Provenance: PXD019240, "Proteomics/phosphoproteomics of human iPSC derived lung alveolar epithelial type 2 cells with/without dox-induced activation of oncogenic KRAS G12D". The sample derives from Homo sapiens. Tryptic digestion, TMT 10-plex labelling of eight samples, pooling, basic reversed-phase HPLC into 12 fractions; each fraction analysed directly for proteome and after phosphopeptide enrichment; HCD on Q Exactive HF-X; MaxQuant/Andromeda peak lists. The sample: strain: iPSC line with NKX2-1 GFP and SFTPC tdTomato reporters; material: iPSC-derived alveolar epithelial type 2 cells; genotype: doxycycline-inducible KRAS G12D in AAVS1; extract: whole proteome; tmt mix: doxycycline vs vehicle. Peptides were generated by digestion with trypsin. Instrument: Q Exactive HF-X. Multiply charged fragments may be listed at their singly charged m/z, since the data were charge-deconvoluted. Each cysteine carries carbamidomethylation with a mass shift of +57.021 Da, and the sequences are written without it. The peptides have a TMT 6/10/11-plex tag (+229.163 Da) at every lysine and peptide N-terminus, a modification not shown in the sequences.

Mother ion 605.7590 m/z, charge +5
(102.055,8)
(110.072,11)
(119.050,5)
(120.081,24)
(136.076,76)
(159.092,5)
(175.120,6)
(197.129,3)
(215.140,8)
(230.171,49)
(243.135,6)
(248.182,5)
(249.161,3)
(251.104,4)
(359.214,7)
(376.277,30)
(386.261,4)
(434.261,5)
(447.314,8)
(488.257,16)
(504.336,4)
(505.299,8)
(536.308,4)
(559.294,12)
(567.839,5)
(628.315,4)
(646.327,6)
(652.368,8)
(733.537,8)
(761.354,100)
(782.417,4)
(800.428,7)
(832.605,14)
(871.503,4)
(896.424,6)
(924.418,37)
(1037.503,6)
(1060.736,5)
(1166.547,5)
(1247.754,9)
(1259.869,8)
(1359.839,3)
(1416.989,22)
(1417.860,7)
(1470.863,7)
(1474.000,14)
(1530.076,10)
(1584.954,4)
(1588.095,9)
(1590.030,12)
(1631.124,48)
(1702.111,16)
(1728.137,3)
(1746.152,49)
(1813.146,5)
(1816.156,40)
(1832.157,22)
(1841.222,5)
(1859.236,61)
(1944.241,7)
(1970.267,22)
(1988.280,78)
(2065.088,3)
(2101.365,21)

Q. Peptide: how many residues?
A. The peptide is 18 residues long.

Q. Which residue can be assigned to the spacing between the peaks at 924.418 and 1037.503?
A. The interval measures 113.085 and matches leucine or isoleucine (L/I), residue mass 113.084.

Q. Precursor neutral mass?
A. From (m/z − 1.00728) × 5 we get 3023.759 Da.

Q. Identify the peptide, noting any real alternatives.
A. EEASDYLELDTIKNLVKK (confidence 99%)

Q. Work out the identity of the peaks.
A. 102.055: immonium E; 136.076: immonium Y; 197.129: TI-H2O internal; 215.140: TI internal; 230.171: whole tag; 243.135: LE internal; 359.214: b1; 376.277: y1; 488.257: b2; 559.294: b3; 628.315: b4-H2O; 646.327: b4; 733.537: y2; 761.354: b5; 832.605: y3; 896.424: a6; 924.418: b6; 1037.503: b7; 1166.547: b8; 1416.989: y6; 1530.076: y7; 1631.124: y8; 1728.137: y9-H2O; 1746.152: y9; 1841.222: y10-H2O; 1859.236: y10; 1970.267: y11-H2O; 1988.280: y11; 2101.365: y12